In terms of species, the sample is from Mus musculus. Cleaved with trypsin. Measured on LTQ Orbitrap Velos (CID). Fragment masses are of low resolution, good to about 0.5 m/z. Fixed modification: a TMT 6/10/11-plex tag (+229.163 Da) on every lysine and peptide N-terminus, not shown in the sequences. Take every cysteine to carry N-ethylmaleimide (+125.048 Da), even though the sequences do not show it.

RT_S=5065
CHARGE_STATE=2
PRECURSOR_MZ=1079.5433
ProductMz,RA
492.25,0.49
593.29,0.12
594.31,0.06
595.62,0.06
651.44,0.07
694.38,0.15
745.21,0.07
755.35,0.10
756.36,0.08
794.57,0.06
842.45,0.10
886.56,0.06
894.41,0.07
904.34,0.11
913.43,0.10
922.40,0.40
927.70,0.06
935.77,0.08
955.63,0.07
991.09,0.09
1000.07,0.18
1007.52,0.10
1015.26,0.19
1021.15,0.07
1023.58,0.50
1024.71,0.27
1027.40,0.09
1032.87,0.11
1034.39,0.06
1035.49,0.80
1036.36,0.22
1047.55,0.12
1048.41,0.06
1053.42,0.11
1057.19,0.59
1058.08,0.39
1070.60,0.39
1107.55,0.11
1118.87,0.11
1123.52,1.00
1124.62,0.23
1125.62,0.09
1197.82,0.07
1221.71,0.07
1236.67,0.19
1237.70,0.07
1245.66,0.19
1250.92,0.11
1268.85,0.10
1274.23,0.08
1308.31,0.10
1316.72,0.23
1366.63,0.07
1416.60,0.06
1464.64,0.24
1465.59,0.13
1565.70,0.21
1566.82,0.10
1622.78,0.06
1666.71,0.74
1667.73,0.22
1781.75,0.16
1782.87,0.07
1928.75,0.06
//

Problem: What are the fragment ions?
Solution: 492.25 [b2]; 593.29 [b3]; 694.38 [b4]; 755.35 [y6]; 842.45 [y7]; 894.41 [a5]; 904.34 [b5-H2O]; 913.43 [y8]; 922.40 [b5]; 1007.52 [a6]; 1035.49 [b6]; 1036.36 [b6 iso1]; 1070.60 [p-H2O(2+)]; 1123.52 [y10]; 1124.62 [y10 iso1]; 1236.67 [y11]; 1237.70 [y11 iso1]; 1245.66 [b8]; 1316.72 [b9]; 1464.64 [y12]; 1465.59 [y12 iso1]; 1565.70 [y13]; 1566.82 [y13 iso1]; 1666.71 [y14]; 1667.73 [y14 iso1]; 1781.75 [y15]; 1782.87 [y15 iso1]

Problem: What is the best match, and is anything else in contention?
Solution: FDTTCLPLASTTQYSR
Probability: 0.99

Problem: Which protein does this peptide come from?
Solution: Dysferlin (Dysf, Q9ESD7), residues 626 to 641.